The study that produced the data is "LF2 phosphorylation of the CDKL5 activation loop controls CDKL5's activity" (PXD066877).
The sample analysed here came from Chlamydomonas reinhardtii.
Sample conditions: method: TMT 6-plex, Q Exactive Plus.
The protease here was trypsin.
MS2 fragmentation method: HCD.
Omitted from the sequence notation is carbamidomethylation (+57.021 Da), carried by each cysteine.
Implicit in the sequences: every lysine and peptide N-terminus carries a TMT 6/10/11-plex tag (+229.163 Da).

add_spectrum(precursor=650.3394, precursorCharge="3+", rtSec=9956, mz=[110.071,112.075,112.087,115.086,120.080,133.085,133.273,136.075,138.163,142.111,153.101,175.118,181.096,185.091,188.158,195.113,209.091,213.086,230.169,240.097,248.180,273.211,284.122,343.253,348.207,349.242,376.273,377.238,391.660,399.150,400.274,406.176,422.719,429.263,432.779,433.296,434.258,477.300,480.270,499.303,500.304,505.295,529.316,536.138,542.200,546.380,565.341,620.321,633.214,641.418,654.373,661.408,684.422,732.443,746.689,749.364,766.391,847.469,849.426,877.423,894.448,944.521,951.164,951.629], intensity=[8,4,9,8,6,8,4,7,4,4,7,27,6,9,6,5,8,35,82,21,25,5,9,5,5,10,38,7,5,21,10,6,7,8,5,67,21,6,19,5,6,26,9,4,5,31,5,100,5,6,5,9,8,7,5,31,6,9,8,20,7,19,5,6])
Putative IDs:
#1 FGADEQQPDADLGK [firm]
Mods: only the fixed ones
Bonds covered: 13 of 13
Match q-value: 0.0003
Protein: EFHB C-terminal EF-hand domain-containing protein (CHLRE_18g749947v5, A0A2K3CNK8)
Residues: 283-296
Organism: Chlamydomonas reinhardtii
Observed mass: 1947.996 Da
Order taken from the database: none
Assignments: {"imm(F)": 120.080, "int(PD-CO)": 185.091, "int(PD)": 213.086, "cleaved tag": 230.169, "int(PDA)": 284.122, "a1+": 349.242, "y1+": 376.273, "b1+": 377.238, "int(PDAD)": 399.150, "y2+": 433.296, "b2+": 434.258, "a3+": 477.300, "b3+": 505.295, "y3+": 546.380, "b4+": 620.321, "y4+": 661.408, "y5+": 732.443, "b5+": 749.364, "y6+": 847.469, "a6+": 849.426, "b6+": 877.423, "y7+": 944.521}